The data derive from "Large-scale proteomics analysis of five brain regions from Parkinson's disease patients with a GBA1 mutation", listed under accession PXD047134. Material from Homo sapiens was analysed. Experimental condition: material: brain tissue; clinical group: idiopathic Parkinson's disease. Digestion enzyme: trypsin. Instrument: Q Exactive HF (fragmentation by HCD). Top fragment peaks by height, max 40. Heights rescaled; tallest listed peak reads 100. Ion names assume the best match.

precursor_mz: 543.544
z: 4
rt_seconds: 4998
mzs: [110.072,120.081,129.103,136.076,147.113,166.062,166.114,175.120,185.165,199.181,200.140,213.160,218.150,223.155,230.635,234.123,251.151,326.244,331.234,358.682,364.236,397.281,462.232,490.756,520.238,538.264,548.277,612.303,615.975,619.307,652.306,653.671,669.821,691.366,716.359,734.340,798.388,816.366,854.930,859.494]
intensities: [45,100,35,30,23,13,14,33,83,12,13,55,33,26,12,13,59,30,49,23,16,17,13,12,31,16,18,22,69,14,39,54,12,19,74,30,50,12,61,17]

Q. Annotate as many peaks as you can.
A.
imm(H): 110.07
imm(Y): 136.08
y2²⁺: 166.11
y1: 175.12
a2: 185.17
b2: 213.16
int. LH-CO: 223.16
y3²⁺: 230.64
int. LH: 251.15
b3: 326.24
int. ILH: 364.24
y14⁴⁺: 462.23
y8²⁺: 548.28
y9²⁺: 612.30
y14³⁺: 615.98
y15³⁺: 653.67
y10²⁺: 669.82
y16³⁺: 691.37
y11²⁺: 734.34
y12²⁺: 798.39
y13²⁺: 854.93

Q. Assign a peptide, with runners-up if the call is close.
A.
#1 VILHLKEDQTEYLEERR (confidence 0.99)